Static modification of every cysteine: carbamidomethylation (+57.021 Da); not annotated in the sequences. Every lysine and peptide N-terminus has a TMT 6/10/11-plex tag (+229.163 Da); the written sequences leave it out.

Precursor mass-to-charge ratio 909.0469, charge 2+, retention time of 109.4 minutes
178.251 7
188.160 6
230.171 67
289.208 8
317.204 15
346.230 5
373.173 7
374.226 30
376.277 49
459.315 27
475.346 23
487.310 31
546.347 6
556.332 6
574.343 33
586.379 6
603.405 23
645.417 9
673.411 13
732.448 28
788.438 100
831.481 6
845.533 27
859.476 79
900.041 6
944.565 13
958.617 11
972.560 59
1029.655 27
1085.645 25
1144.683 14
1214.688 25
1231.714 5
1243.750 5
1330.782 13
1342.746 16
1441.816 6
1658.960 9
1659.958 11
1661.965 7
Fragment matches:
230.171  tag ion
289.208  a1
317.204  b1
346.230  a2
373.173  int(SVDA)
374.226  b2
376.277  y1
459.315  a3
475.346  y2
487.310  b3
546.347  a4
556.332  b4-H2O
574.343  b4
586.379  y3-NH3
603.405  y3
645.417  a5
673.411  b5
732.448  y4
788.438  b6
831.481  a7
845.533  y5
859.476  b7
900.041  precursor-H2O^2+
944.565  a8
958.617  y6
972.560  b8
1029.655  y7
1085.645  b9
1144.683  y8
1214.688  b10
1243.750  y9
1330.782  y10
1342.746  b11
1441.816  b12
Leading candidate: SGISVDAIIEQVK
Match confidence: confident, 99%
Alternatives: none in contention
PTMs: only the fixed ones
Calculated mass: 1816.0712 Da
Mass error: +4.4 ppm
Explained intensity: 95%
Protein's organism: Desulfitobacterium hafniense
Observed mass: 1816.079 Da
Order taken from the database: none

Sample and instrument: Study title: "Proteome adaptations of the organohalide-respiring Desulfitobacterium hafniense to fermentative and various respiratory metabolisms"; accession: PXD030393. The sample analysed here came from Desulfitobacterium hafniense DCB-2. Peptides were generated by digestion with trypsin. Instrument used: Orbitrap Fusion Lumos. Fragmentation used: HCD.